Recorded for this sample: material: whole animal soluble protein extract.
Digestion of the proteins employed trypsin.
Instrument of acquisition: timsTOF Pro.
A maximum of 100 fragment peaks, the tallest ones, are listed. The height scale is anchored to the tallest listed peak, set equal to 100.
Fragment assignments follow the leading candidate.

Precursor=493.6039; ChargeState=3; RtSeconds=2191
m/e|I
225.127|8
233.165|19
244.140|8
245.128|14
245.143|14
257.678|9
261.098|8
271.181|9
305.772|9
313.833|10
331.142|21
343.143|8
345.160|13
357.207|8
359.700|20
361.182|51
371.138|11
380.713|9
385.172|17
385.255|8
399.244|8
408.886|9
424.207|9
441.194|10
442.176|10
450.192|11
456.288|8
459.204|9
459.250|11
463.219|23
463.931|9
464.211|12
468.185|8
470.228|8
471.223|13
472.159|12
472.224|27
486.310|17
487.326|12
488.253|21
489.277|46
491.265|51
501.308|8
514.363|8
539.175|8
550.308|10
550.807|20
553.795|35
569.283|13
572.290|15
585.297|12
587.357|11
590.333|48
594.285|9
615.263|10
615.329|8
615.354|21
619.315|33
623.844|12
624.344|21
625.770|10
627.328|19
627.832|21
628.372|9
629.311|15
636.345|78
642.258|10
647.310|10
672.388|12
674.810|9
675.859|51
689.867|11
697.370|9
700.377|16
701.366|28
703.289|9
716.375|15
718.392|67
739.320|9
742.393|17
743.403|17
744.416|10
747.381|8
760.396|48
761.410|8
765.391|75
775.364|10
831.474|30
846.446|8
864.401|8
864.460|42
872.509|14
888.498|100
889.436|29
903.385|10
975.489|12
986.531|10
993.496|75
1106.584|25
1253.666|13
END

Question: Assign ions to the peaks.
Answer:
245.143: y4 2+
361.182: y3
486.310: b4
488.253: y8-H2O 2+
489.277: y4
550.807: b9-H2O 2+
553.795: y9 2+
587.357: a5
615.354: b5
619.315: y5-NH3
627.328: y10 2+
627.832: y10 2+ iso1
636.345: y5
675.859: y11 2+
747.381: y6-H2O
765.391: y6
846.446: y7-H2O
864.460: y7
975.489: y8-H2O
993.496: y8
1106.584: y9
1253.666: y10

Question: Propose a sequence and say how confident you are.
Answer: KPFIEVEFKGER
Probability correct: 99%
Further peaks fit a co-eluting peptide: VGLQVC[Carbamidomethyl]AIK/2 at m/z 494.29, with y4 491.265, y5 590.333, y6 718.392, y7 831.474, y8 888.498